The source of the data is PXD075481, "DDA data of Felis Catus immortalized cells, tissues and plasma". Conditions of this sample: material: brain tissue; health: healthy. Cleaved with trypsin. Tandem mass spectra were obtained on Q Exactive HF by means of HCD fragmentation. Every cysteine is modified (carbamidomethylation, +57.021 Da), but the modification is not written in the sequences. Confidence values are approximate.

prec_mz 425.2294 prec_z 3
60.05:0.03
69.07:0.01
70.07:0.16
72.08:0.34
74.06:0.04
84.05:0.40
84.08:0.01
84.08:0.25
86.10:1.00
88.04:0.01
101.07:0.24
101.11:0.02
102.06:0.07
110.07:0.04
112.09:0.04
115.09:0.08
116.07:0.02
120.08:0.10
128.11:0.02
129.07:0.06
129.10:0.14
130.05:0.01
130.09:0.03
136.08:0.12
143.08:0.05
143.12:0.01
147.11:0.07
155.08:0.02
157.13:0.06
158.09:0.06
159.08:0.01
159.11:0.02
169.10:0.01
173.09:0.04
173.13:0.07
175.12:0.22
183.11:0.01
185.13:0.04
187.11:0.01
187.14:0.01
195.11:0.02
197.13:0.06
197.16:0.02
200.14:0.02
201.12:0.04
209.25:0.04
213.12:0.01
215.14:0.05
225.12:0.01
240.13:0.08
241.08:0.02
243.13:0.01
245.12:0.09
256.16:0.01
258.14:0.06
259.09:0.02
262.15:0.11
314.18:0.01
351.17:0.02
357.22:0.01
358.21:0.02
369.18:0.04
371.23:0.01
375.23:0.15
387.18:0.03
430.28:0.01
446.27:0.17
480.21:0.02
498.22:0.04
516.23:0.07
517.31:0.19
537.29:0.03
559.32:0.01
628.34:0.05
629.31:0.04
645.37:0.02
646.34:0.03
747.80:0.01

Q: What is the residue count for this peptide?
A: It has 11 residues.

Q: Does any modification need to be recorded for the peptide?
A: No, none.

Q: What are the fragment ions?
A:
  175.12 y_1+ +R
  262.15 y_2+ +S
  375.23 y_3+ +L
  446.27 y_4+ +A
  517.31 y_5+ +A
  645.37 y_6+ +Q
  258.14 b_2+ +KE
  387.18 b_3+ +E
  516.23 b_4+ +E
  629.31 b_5+ +L
  158.09 y_1-NH3+
  245.12 y_2-NH3+
  357.22 y_3-H2O+
  358.21 y_3-NH3+
  628.34 y_6-NH3+
  314.18 y_6-H2O++
  240.13 b_2-H2O+
  369.18 b_3-H2O+
  498.22 b_4-H2O+
  101.11 a_1+
  115.09 int(AA-CO)
  143.08 int(AA)
  157.13 int(AL-CO)
  173.13 int(LS-CO)
  183.11 int(LS-H2O)
  185.13 int(AL)
  201.12 int(LS)
  215.14 int(EL-CO)
  225.12 int(EL-H2O)
  241.08 int(EE-H2O)
  243.13 int(EL)
  256.16 int(AAL)
  259.09 int(EE)
  60.05 immonium S
  84.05 immonium E-H2O
  84.08 immonium K-NH3
  86.10 immonium L/I
  101.07 immonium Q
  102.06 immonium E
  112.09 immonium R-NH3

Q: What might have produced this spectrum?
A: KEEELQAALSR - 99%

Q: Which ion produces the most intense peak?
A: That peak, m/z 86.10, is immonium L/I: the immonium ion of leucine or isoleucine.

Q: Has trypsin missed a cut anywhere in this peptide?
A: No cut occurred after K1, so the count is 1.

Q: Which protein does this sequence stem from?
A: Myosin heavy chain 11 (MYH11, A0ABI7XLU1), residues 1095 to 1105.